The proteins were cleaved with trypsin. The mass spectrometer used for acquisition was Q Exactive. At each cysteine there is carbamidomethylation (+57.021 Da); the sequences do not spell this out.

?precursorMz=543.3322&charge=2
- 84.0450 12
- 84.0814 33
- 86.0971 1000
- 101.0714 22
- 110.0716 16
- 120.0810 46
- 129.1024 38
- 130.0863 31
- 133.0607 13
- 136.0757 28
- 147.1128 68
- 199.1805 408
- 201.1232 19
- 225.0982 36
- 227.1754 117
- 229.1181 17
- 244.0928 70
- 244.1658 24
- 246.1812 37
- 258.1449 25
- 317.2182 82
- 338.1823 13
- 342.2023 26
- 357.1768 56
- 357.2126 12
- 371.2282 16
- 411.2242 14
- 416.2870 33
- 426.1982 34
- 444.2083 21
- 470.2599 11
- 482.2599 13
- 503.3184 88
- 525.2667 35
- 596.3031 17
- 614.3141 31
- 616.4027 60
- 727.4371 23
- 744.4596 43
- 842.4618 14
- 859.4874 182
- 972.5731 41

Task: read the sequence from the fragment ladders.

From precursor m/z 543.3322 and charge 2+, the neutral mass comes to 1084.650 Da.

y ladder, read from the C-terminal end, beginning with water plus a proton (19.018):
y1 147.1128: +128.0950 = K
y2 246.1812: +99.0684 = V
y3 317.2182: +71.0370 = A
y4 416.2870: +99.0688 = V
y5 503.3184: +87.0314 = S
y6 616.4027: +113.0843 = L/I
y7 744.4596: +128.0569 = Q
y8 859.4874: +115.0278 = D
y9 972.5731: +113.0857 = L/I
What is left from the last y ion to MH+: 113.08 = L/I

The b ions, taken from the N-terminus, build up from a proton (1.007):
b2 227.1754: +226.1681 = possibly L/I + L/I
b3 342.2023: +115.0269 = D
b4 470.2599: +128.0576 = Q

Matched to ILDQLSVAVK, 1084.649 Da calc. Note that the steps do not separate L from I.

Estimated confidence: 99%
Fragment assignments: 84.05 imm. Q-NH3, 84.08 imm. K-NH3, 86.10 imm. L/I, 101.07 imm. Q, 129.10 y1-H2O, 130.09 y1-NH3, 147.11 y1, 199.18 a2, 201.12 LS internal, 227.18 b2, 229.12 LD internal, 244.09 DQ internal, 246.18 y2, 258.14 SVA internal, 317.22 y3, 342.20 b3, 357.18 LDQ internal, 357.21 SVAV internal, 371.23 LSVA internal, 416.29 y4, 444.21 DQLS internal, 470.26 b4, 503.32 y5, 616.40 y6, 727.44 y7-NH3, 744.46 y7, 842.46 y8-NH3, 859.49 y8, 972.57 y9